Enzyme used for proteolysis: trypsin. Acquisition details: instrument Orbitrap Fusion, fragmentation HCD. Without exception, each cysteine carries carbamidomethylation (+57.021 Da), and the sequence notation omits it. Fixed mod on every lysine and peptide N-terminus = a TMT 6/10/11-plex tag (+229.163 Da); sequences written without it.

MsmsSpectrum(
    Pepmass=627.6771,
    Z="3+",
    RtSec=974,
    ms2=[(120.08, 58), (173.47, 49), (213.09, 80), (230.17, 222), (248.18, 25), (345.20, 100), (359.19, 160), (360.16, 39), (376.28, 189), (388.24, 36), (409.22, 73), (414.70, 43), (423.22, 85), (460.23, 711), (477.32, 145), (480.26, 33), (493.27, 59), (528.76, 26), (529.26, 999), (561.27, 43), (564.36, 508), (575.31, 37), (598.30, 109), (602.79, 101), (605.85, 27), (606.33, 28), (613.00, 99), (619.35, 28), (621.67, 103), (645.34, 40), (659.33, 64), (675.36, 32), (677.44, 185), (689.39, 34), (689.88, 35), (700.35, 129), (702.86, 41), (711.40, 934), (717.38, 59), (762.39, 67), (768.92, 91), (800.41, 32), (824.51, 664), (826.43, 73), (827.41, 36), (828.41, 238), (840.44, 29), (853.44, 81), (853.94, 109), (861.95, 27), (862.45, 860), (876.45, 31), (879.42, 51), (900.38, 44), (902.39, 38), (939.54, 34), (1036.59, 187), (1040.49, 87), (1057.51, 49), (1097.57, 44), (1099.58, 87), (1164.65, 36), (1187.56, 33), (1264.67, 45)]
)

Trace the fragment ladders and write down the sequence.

Charge 3+ and m/z 627.6771 put the neutral mass of the precursor at 1880.009 Da.

y-ion series, C-terminus onward, starting at 19.018 (water plus a proton):
y1 376.28: +357.26 = K(+229.16)
y2 477.32: +101.04 = T
y3 564.36: +87.04 = S
y4 677.44: +113.08 = L/I
y5 824.51: +147.07 = F
y6 939.54: +115.03 = D
y7 1036.59: +97.05 = P
y8 1164.65: +128.06 = Q
MH+ exceeds the last y ion by 716.37, corresponding to residues not identified by this step

From the N-terminus, the b series, with one proton (1.007) as its origin:
b1 345.20: +344.19 = D with the terminal +229.16
b2 460.23: +115.03 = D
b3 561.27: +101.04 = T
b4 717.38: +156.11 = R
b ion 1057.51: +340.13 = residues not identified by this step

Answer: the peptide is DDTRQPDFISTK, with calculated mass 1880.005 Da. The ladders do not distinguish L from I.

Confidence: firm, 99%
Labelled peaks:
120.08: imm(F)
213.09: internal PD
230.17: cleaved tag
345.20: b1
359.19: b4^2
360.16: internal PDF
376.28: y1
414.70: b5-NH3^2
423.22: b5^2
460.23: b2
477.32: y2
529.26: b7^2
561.27: b3
564.36: y3
602.79: b8^2
621.67: p-H2O^3
659.33: b9^2
677.44: y4
700.35: b4-NH3
702.86: b10^2
711.40: y10^2
717.38: b4
768.92: y11^2
824.51: y5
828.41: b5-NH3
939.54: y6
1036.59: y7
1040.49: b7-NH3
1057.51: b7
1164.65: y8
1187.56: b8-NH3